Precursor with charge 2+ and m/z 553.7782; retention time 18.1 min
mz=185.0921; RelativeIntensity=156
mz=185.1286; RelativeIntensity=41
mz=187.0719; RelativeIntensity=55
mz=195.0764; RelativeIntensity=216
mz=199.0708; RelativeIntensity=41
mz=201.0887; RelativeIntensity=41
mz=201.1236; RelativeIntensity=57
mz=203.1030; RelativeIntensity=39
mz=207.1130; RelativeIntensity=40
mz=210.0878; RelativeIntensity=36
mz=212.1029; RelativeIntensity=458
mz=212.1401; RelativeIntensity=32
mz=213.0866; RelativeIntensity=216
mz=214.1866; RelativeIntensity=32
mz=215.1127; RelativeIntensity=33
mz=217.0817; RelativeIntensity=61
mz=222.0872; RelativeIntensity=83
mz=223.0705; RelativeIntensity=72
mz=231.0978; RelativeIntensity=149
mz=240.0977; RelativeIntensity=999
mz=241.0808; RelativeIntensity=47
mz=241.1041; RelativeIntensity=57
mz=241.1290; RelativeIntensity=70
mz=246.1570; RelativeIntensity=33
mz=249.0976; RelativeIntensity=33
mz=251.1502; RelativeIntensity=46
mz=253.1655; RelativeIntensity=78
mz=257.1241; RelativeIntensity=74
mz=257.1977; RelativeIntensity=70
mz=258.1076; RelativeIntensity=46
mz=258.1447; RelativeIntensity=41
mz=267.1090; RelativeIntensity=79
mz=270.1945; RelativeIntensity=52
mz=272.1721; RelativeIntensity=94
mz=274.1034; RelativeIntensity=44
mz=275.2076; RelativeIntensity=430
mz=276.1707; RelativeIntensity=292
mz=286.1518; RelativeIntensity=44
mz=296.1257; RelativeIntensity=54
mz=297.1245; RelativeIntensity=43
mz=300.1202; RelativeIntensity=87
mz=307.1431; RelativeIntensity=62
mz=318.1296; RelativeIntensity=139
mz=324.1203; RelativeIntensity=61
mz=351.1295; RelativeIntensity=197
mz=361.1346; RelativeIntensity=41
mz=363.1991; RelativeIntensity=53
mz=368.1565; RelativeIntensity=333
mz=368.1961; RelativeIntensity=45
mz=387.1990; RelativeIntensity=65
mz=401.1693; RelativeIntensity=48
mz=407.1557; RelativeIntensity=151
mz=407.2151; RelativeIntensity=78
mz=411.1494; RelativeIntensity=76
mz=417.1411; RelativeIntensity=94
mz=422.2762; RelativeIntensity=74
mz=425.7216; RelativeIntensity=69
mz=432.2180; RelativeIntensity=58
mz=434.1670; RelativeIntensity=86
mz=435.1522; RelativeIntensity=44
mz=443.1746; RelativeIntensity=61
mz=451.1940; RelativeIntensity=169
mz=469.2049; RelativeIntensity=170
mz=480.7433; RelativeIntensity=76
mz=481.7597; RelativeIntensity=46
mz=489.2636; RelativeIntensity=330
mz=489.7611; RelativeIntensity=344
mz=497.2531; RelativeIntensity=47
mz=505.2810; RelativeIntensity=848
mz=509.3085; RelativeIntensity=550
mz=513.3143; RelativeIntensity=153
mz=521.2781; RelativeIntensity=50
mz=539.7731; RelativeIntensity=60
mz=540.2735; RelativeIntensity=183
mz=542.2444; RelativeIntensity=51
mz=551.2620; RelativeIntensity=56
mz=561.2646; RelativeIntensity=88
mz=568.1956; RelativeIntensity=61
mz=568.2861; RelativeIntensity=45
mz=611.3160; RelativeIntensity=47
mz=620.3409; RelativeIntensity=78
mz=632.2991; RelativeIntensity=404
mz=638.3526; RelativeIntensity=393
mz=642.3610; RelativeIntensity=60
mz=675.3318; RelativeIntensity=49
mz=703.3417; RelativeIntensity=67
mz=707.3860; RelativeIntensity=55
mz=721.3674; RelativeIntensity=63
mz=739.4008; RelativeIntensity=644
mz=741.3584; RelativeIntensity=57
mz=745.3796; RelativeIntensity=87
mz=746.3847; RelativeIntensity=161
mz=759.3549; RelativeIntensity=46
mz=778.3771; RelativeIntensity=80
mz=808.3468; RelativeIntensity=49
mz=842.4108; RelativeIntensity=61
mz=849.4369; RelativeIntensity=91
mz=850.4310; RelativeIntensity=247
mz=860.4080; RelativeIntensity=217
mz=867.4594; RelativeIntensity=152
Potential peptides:
1. (pyro)-QQQTESFKK [near certain, 99%]
Modified residues: cyclisation to pyroglutamate on the N-terminus
Formula: C48H75N13O17
Calculated monoisotopic mass: 1105.5404 Da
Matched intensity: 49%
Measured neutral mass: 1105.542 Da
Assignments:
mz,ion
199.0708,internal ES-H2O
203.1030,internal TE-CO
212.1029,a2
213.0866,internal TE-H2O
217.0817,internal ES
222.0872,b2-H2O
223.0705,b2-NH3
231.0978,internal TE
240.0977,b2
257.1241,internal QQ
257.1977,y2-H2O
275.2076,y2
276.1707,internal FK
300.1202,internal TES-H2O
318.1296,internal TES
351.1295,b3-NH3
368.1565,b3
422.2762,y3
425.7216,y7-NH3(2+)
451.1940,b4-H2O
469.2049,b4
509.3085,y4
620.3409,y5-H2O
638.3526,y5
739.4008,y6
850.4310,y7-NH3
867.4594,y7
Apparently also in the isolation window: SSADLAEQER, 2+, precursor 553.26. Ions: b4 361.1346, y3 432.2180, y4 561.2646, y5 632.2991, y6 745.3796, y7 860.4080

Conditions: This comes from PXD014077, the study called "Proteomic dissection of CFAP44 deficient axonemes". Organism(s): Leishmania mexicana MHOM/GT/2001/U1103. Sample details: strain: MHOM/GT/2001/U1103 Cas9 T7; material: flagellar skeletons (axonemes) of promastigotes; genotype: parental (Cas9 T7); extract: detergent- and salt-insoluble flagellar skeleton fraction. Proteins were proteolysed with trypsin. Acquisition: HCD on Q Exactive.